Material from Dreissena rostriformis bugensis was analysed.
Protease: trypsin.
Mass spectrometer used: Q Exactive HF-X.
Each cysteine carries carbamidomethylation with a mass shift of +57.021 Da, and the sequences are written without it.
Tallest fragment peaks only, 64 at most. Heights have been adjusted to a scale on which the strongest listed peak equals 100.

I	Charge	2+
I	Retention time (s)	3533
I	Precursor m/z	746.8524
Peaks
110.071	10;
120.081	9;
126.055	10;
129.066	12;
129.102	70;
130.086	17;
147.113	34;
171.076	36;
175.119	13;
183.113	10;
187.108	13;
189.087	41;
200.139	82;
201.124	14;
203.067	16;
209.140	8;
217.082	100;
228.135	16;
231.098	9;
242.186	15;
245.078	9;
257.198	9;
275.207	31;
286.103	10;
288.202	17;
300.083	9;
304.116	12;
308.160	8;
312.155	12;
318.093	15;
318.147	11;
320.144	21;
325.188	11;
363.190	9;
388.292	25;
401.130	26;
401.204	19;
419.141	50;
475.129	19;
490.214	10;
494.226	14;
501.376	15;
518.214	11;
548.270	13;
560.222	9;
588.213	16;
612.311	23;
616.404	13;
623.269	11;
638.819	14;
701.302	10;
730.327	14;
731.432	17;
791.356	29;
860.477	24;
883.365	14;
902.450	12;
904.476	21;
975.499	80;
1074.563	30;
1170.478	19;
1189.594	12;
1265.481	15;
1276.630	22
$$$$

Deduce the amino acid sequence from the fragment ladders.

The precursor has m/z 746.8524 and charge 2+, which gives a neutral mass of 1491.690 Da.

y ions, from the C-terminus, starting at water plus a proton (19.018):
y1 147.113: +128.095 = K
y2 275.207: +128.094 = K
y3 388.292: +113.085 = L/I
y4 501.376: +113.084 = L/I
y5 616.404: +115.028 = D
y6 731.432: +115.028 = D
y7 860.477: +129.045 = E
y8 975.499: +115.022 = D
y9 1074.563: +99.064 = V
y10 1189.594: +115.031 = D
y11 1276.630: +87.036 = S
Gap from the last y ion to MH+: 216.07 = a gap that may be D + T, or E + S (this step gives no order)

b ladder, read from the N-terminal end, beginning with a proton (1.007):
b2 217.082: +216.075 = a gap that may be D + T, or E + S (this step gives no order)
b3 304.116: +87.034 = S
b4 419.141: +115.025 = D
b5 518.214: +99.073 = V

Reading, N- to C-terminus: [gap 216.075]SDVDEDDLLKK (unresolved stretches are given as masses). Any L could be I.

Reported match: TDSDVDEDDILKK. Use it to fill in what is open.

216.075 Da is TD, whose residues add up to 216.075.
Whole peptide: calculated 1491.694 Da, measured 1491.690.

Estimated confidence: almost certain, 99%
Assigned peaks: 129.102 y1-H2O; 130.086 y1-NH3; 147.113 y1; 189.087 a2; 203.067 int. DS; 217.082 b2; 242.186 int. LK; 245.078 int. DE; 257.198 y2-H2O; 275.207 y2; 286.103 b3-H2O; 300.083 int. DSD-H2O; 304.116 b3; 318.093 int. DSD; 388.292 y3; 401.130 b4-H2O; 419.141 b4; 475.129 int. DEDD; 490.214 a5; 501.376 y4; 518.214 b5; 616.404 y5; 638.819 y11^2; 731.432 y6; 860.477 y7; 975.499 y8; 1074.563 y9; 1189.594 y10; 1276.630 y11